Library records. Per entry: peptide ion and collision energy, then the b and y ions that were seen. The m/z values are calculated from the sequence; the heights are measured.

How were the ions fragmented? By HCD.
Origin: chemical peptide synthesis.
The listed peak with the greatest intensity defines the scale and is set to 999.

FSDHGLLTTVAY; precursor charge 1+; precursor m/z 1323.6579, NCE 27
487.194/187 b4;
544.215/401 b5;
657.299/930 b6;
770.383/999 b7;
871.431/318 b8;
972.479/209 b9;
974.531/112 y9;
1071.547/320 b10;
1142.584/233 b11

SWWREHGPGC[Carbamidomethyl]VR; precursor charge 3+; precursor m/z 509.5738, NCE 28
175.119/24 y1;
246.123/250 y4++;
274.119/135 b2;
274.187/9 y2;
294.650/154 y5++;
323.160/155 y6++;
373.174/5 b5++;
391.690/44 y7++;
434.218/17 y3;
441.704/166 b6++;
456.211/84 y8++;
460.198/3 b3;
470.215/246 b7++;
491.239/105 y4;
518.741/17 b8++;
534.262/93 y9++;
547.252/5 b9++;
588.292/275 y5;
616.299/15 b4;
627.301/999 y10++;
645.314/306 y6;
676.801/11 b11++;
720.341/44 y11++;
745.342/49 b5;
782.373/10 y7;
882.401/98 b6;
911.415/13 y8;
939.422/41 b7

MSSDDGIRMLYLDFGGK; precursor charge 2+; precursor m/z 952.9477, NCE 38
147.113/407 y1;
204.134/610 y2;
219.080/95 b2;
261.156/999 y3;
408.224/859 y4;
421.139/18 b4;
431.690/19 b8++;
497.210/13 b9++;
523.251/232 y5;
536.166/17 b5;
553.752/13 b10++;
593.187/15 b6;
636.335/114 y6;
685.368/96 y12++;
706.271/17 b7;
742.882/44 y13++;
799.398/64 y7;
862.372/152 b8;
912.483/45 y8;
993.413/82 b9;
1106.497/149 b10;
1199.624/13 y10;
1269.560/121 b11;
1369.730/45 y12;
1382.644/43 b12;
1497.671/427 b13

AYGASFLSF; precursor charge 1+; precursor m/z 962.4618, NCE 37
166.086/201 y1;
235.108/999 b2;
253.118/235 y2;
292.129/948 b3;
363.166/181 b4;
450.198/91 b5

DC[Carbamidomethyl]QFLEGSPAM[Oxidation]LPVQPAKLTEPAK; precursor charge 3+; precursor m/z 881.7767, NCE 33
147.113/201 y1;
218.150/55 y2;
276.065/530 b2;
315.203/691 y3;
404.123/739 b3;
545.293/132 y5;
551.192/497 b4;
639.874/146 y12++;
658.377/109 y6;
664.276/97 b5;
786.472/131 y7;
793.319/90 b6;
853.979/384 y16++;
926.006/147 y18++;
954.562/568 y9;
990.527/93 y19++;
1047.069/138 y20++;
1082.620/84 y10;
1278.742/999 y12;
1391.826/130 y13;
1538.861/93 y14

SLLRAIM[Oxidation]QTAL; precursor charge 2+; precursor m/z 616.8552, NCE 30
132.102/714 y1;
201.123/713 b2;
203.139/399 y2;
465.266/299 b8++;
515.789/746 b9++;
551.308/999 b10++;
654.430/692 b6;
801.465/936 b7;
929.524/456 b8;
1030.571/483 b9;
1101.609/297 b10

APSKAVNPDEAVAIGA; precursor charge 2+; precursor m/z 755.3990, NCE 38
169.097/243 b2;
256.129/59 b3;
331.198/210 y4;
383.216/48 b8++;
384.224/245 b4;
440.730/700 b9++;
455.261/301 b5;
505.251/957 b10++;
554.330/413 b6;
590.304/96 b12++;
668.373/738 b7;
880.452/121 b9;
1009.495/999 b10;
1080.532/121 b11;
1179.600/358 b12